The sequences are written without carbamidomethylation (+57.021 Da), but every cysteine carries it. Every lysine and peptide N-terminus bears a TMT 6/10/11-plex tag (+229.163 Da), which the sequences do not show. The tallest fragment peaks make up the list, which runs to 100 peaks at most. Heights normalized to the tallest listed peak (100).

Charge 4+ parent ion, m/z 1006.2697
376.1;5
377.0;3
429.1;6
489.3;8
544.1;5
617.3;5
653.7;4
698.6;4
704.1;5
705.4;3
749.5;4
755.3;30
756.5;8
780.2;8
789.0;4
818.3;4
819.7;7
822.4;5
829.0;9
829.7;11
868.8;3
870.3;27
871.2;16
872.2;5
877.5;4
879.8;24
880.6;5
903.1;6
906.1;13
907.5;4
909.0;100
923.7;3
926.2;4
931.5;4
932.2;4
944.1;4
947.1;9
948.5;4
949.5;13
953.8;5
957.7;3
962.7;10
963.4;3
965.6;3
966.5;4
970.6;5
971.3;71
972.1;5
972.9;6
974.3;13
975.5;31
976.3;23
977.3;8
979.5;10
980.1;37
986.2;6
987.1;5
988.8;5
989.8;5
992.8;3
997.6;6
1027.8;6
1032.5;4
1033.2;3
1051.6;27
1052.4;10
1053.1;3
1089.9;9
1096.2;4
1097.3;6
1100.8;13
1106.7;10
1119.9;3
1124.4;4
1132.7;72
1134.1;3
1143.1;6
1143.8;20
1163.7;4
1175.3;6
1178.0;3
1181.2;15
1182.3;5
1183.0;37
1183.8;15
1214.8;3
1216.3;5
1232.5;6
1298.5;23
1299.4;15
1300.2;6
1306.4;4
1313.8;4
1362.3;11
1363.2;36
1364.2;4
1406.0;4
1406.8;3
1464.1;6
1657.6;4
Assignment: GIQNIDPESDPYVTPGSVLGGTTTSPIVDTDHQLLR
Assignment confidence: 0.90
Formula: C172[13C]4H282N45[15N]O61; Monoisotopic mass: 4021.0483 Da; Precursor error: +0.3 ppm; Intensity explained: 46%; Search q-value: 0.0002; Stretches of unproven order: G1-I5, P7-S9, P11-Y12, P15-V18, G20-R36
Peaks accounted for: 906.1 y(17)++, 962.7 y(18)++, 1132.7 y(22)++, 1183.0 y(23)++, 1232.5 y(24)++, 1363.2 y(26)++, 909.0 y(26)+++, 947.1 y(27)+++, 1051.6 y(30)+++, 1089.9 y(31)+++, 755.3 b(5)+, 870.3 b(6)+, 1298.5 b(10)+, 1657.6 b(13)+, 879.8 b(14)++, 1106.7 b(19)++, 979.5 y(8)-H2O+, 949.5 b(7)-H2O+, 756.5 b(5)+ isotope, 871.2 b(6)+ isotope, 1299.4 b(10)+ isotope

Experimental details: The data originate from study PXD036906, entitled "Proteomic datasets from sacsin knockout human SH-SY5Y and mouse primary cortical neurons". Sample: Mus musculus. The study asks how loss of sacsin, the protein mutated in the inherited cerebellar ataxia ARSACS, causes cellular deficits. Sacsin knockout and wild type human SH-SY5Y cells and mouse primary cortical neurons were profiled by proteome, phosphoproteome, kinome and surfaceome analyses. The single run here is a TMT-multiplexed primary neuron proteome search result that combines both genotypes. Proteins were digested with trypsin. Fragmented using CID. The fragment scans are low resolution (about ±0.5 m/z).